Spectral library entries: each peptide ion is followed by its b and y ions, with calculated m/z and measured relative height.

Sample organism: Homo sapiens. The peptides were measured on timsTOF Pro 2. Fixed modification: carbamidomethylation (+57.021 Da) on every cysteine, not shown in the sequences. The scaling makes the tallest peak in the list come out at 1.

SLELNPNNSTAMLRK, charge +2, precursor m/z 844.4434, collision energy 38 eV
330.166; 0.78 <b3> / 443.250; 0.59 <b4> / 557.293; 0.52 <b5> / 719.423; 0.67 <y6> / 806.455; 0.53 <y7> / 882.432; 0.43 <b8> /
1034.541; 0.47 <y9> / 1131.594; 1.00 <y10> / 1245.637; 0.35 <y11> / 1358.721; 0.46 <y12>

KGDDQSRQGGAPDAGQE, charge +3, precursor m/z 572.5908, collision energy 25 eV
333.140; 0.52 <y3> / 550.758; 0.62 <b11²⁺> / 616.257; 0.47 <y6> / 656.797; 0.80 <b13²⁺> / 692.316; 1.00 <b14²⁺> / 720.827; 0.85 <b15²⁺> /
784.856; 0.69 <b16²⁺> / 915.428; 0.55 <b8>

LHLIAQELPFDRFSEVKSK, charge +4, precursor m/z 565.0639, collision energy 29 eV
251.150; 0.34 <b2> / 338.711; 0.56 <b6²⁺> / 364.234; 0.11 <b3> / 403.232; 0.52 <b7²⁺> / 477.318; 0.17 <b4> / 490.780; 0.37 <y8²⁺> /
548.293; 0.38 <y9²⁺> / 548.355; 0.64 <b5> / 621.828; 0.36 <y10²⁺> / 670.354; 1.00 <y11²⁺> / 676.414; 0.34 <b6> / 726.896; 0.31 <y12²⁺> /
791.417; 0.28 <y13²⁺> / 805.457; 0.73 <b7> / 918.541; 0.41 <b8> / 948.504; 0.15 <b16²⁺>

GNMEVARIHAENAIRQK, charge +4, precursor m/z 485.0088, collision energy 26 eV
275.171; 0.85 <y2> / 431.272; 0.60 <y3> / 465.262; 0.83 <y8²⁺> / 504.756; 1.00 <b9²⁺> / 533.791; 0.77 <y9²⁺> / 668.384; 0.75 <y11²⁺> /
703.902; 0.36 <y12²⁺> / 729.437; 0.61 <y6> / 753.437; 0.61 <y13²⁺> / 817.958; 0.34 <y14²⁺> / 858.479; 0.72 <y7> / 929.516; 0.80 <y8>

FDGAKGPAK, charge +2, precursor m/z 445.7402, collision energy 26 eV
315.203; 0.60 <y3> / 320.124; 0.72 <b3> / 372.224; 0.96 <y4> / 500.319; 1.00 <y5> / 628.378; 0.74 <y7> / 743.405; 0.60 <y8> /
744.367; 0.91 <b8>

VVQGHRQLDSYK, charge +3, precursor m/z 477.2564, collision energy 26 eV
261.145; 0.17 <b5²⁺> / 310.176; 0.17 <y2> / 397.208; 0.34 <y3> / 523.773; 0.22 <y8²⁺> / 552.283; 1.00 <y9²⁺> / 616.313; 0.80 <y10²⁺> /
625.319; 0.06 <y5> / 665.847; 0.40 <y11²⁺> / 753.378; 0.12 <y6> / 1033.554; 0.19 <b9> / 1046.538; 0.08 <y8> / 1103.559; 0.16 <y9> /
1120.586; 0.12 <b10>

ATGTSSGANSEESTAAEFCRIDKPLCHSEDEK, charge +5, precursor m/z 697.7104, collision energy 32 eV
391.182; 0.37 <y3> / 505.225; 0.45 <b6> / 562.247; 1.00 <b7> / 621.793; 0.82 <y10²⁺> / 633.284; 0.33 <b8> / 747.327; 0.69 <b9> /
834.359; 0.49 <b10> / 963.401; 0.43 <b11> / 1067.488; 0.44 <y17²⁺> / 1092.444; 0.33 <b12> / 1103.007; 0.43 <y18²⁺> / 1114.483; 0.33 <y9> /
1197.047; 0.56 <y20²⁺> / 1261.568; 0.28 <y21²⁺>

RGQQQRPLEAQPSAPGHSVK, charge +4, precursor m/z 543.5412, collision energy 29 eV
312.677; 0.28 <y6²⁺> / 333.213; 0.26 <y3> / 440.238; 0.54 <y9²⁺> / 470.272; 0.15 <y4> / 482.775; 0.35 <b8²⁺> / 504.267; 0.44 <y10²⁺> /
527.294; 0.21 <y5> / 547.297; 0.66 <b9²⁺> / 582.815; 1.00 <b10²⁺> / 624.346; 0.50 <y6> / 646.845; 0.74 <b11²⁺> / 695.371; 0.14 <b12²⁺> /
695.383; 0.38 <y7> / 738.887; 0.25 <b13²⁺> / 774.406; 0.13 <b14²⁺> / 782.416; 0.26 <y8> / 879.468; 0.77 <y9>

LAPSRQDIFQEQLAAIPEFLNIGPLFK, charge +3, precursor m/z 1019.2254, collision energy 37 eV
504.318; 0.26 <y4> / 637.861; 0.10 <y11²⁺> / 674.424; 0.37 <y6> / 707.360; 0.41 <b12²⁺> / 763.902; 0.41 <b13²⁺> / 799.420; 0.89 <b14²⁺> /
834.939; 0.08 <b15²⁺> / 891.481; 1.00 <b16²⁺> / 940.007; 0.28 <b17²⁺> / 1048.619; 0.18 <y9> / 1078.063; 0.46 <b19²⁺> / 1134.605; 0.39 <b20²⁺> /
1274.714; 0.26 <y11> / 1276.679; 0.42 <b23²⁺> / 1387.798; 0.14 <y12> / 1458.836; 0.33 <y13>

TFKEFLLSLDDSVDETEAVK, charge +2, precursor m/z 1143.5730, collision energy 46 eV
317.218; 1.00 <y3> / 446.261; 0.68 <y4> / 506.261; 0.72 <b4> / 653.329; 0.32 <b5> / 676.351; 0.88 <y6> / 766.413; 0.47 <b6> /
791.378; 0.45 <y7> / 879.497; 0.41 <b7> / 1079.614; 0.99 <b9> / 1407.649; 0.18 <y13> / 1520.733; 0.72 <y14>